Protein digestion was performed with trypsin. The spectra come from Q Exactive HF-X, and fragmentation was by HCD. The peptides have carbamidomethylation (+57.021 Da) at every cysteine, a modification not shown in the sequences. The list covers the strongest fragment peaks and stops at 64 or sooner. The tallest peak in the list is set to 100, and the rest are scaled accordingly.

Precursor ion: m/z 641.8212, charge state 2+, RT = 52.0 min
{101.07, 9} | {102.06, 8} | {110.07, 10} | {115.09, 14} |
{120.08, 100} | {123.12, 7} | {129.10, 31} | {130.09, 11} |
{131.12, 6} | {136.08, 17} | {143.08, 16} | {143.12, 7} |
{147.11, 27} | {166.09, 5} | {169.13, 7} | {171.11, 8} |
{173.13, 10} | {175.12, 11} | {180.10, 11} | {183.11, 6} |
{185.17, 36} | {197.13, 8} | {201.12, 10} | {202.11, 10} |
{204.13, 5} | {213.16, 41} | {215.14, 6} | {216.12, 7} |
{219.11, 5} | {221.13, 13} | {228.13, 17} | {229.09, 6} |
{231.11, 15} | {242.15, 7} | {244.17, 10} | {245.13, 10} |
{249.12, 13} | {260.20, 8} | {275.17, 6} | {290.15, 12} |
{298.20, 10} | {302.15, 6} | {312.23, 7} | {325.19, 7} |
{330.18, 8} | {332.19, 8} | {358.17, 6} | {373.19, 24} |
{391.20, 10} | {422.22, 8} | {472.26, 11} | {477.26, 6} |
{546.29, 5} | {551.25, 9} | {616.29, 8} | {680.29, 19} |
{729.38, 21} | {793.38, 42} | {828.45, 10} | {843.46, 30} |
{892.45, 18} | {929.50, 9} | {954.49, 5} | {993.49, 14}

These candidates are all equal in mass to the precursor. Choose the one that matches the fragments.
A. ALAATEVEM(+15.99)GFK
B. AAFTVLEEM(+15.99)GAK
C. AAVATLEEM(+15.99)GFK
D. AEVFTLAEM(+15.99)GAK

B
Count of matched b and y ions: 1 for A, 10 for B, 3 for C and 3 for D.

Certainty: confident, 99%
Fragment ions: Imm-E at 102.06 | a2 at 115.09 | Imm-F at 120.08 | y1-H2O at 129.10 | y1-NH3 at 130.09 | b2 at 143.08 | y1 at 147.11 | y2-NH3 at 201.12 | y3 at 275.17 | b3 at 290.15 | b4-H2O at 373.19 | b4 at 391.20 | b5-H2O at 472.26 | y5 at 551.25 | y6-CH4SO at 616.29 | y6 at 680.29 | y7-CH4SO at 729.38 | y7 at 793.38 | y8-CH4SO at 828.45 | y8 at 892.45 | y9-CH4SO at 929.50 | y9 at 993.49